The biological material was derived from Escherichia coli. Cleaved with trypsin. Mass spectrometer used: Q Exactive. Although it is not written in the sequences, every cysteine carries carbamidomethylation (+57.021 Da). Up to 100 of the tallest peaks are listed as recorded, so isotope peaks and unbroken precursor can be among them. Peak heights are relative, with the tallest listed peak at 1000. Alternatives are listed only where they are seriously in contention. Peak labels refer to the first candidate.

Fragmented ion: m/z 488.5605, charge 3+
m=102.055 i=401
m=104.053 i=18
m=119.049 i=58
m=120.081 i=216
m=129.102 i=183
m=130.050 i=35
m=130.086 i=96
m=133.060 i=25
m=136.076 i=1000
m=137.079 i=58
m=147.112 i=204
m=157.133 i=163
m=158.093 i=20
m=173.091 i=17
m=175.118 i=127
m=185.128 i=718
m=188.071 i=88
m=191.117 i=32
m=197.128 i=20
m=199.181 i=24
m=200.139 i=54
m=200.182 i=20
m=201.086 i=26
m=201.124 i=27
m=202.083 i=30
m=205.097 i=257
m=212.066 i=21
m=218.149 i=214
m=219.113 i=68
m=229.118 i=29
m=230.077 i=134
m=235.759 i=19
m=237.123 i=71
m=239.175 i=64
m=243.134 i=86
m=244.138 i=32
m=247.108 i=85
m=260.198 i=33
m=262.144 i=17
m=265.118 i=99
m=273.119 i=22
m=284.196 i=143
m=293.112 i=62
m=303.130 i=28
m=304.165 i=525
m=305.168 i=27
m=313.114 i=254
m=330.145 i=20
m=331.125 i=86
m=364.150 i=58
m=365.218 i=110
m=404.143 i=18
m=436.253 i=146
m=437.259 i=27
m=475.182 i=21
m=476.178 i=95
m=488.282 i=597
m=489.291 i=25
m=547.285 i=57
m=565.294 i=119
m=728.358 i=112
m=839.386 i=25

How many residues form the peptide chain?
Residues: 12.

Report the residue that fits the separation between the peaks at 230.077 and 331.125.
The two peaks differ by 101.048; this matches threonine (T), residue mass 101.048.

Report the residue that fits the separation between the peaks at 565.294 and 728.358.
The gap is 163.064, which matches tyrosine (Y), residue mass 163.063.

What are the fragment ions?
- y_1, 147.112
- y_2, 218.149
- y_3, 365.218
- y_4, 436.253
- y_5, 565.294
- y_6, 728.358
- b_2, 230.077
- b_3, 331.125
- y_1-H2O, 129.102
- y_1-NH3, 130.086
- y_2-H2O, 200.139
- y_2-NH3, 201.124
- y_5-H2O, 547.285
- y_7-H2O, 839.386
- b_2-H2O, 212.066
- b_3-H2O, 313.114
- b_4-H2O, 476.178
- a_2, 202.083
- a_3, 303.130
- int. EA-CO, 173.091
- int. AF-CO, 191.117
- int. EA, 201.086
- int. AF, 219.113
- int. TY-CO, 237.123
- int. LE, 243.134
- int. TY-H2O, 247.108
- int. TY, 265.118
- int. EY, 293.112
- int. YEA, 364.150
- imm(E), 102.055
- imm(F), 120.081
- imm(Y), 136.076
- imm(Y) isotope, 137.079
- int. LE isotope, 244.138
- y_4 isotope, 437.259

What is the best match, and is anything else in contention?
NDTYLEYEAFAK
ID confidence: 99%

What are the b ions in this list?
b2 and b3.

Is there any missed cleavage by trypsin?
None present.

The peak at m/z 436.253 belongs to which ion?
m/z 436.253 is y_4: the last 4 residues (AFAK), charge 1+.

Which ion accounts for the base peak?
For m/z 136.076, the assignment is imm(Y): the immonium ion of tyrosine.